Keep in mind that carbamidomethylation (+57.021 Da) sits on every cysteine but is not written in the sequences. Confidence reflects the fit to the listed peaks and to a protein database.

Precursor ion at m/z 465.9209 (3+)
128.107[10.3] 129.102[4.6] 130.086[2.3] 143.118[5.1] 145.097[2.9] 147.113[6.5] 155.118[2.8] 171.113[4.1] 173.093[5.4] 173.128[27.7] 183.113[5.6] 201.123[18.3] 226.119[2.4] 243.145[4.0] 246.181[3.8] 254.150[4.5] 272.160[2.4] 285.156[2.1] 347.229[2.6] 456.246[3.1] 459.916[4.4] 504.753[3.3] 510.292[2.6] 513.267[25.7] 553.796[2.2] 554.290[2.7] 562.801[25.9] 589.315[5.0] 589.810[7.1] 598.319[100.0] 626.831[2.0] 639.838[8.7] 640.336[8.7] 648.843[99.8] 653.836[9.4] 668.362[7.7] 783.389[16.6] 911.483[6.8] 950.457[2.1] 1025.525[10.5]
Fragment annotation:
m/z 129.102: y1-H2O+
m/z 130.086: y1-NH3+
m/z 143.118: internal AV-CO
m/z 145.097: internal TA-CO
m/z 147.113: y1+
m/z 171.113: internal AV
m/z 173.093: internal TA
m/z 173.128: a2+
m/z 183.113: b2-H2O+
m/z 201.123: b2+
m/z 243.145: internal NK
m/z 246.181: y2+
m/z 254.150: b3-H2O+
m/z 272.160: b3+
m/z 285.156: internal AVN
m/z 347.229: y3+
m/z 456.246: y8++
m/z 459.916: parent-H2O+++
m/z 504.753: y9-NH3++
m/z 510.292: y4+
m/z 513.267: y9++
m/z 553.796: y10-H2O++
m/z 554.290: y10-NH3++
m/z 562.801: y10++
m/z 589.315: y11-H2O++
m/z 589.810: y11-NH3++
m/z 598.319: y11++
m/z 639.838: y12-H2O++
m/z 640.336: y12-NH3++
m/z 648.843: y12++
m/z 668.362: y6+
m/z 783.389: y7+
m/z 911.483: y8+
m/z 1025.525: y9+
Proposed peptides:
#1 VTAVNKDGTYTVK - 0.99
Mods: none | Formula: C61H102N16O21 | Intensity explained: 94% | Bonds covered: 11 of 12 | Residues the ladder does not order: G8-T9

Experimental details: Conditions of this sample: run type: standard. The technique used to fragment the peptides was HCD. Source: synthetic peptides.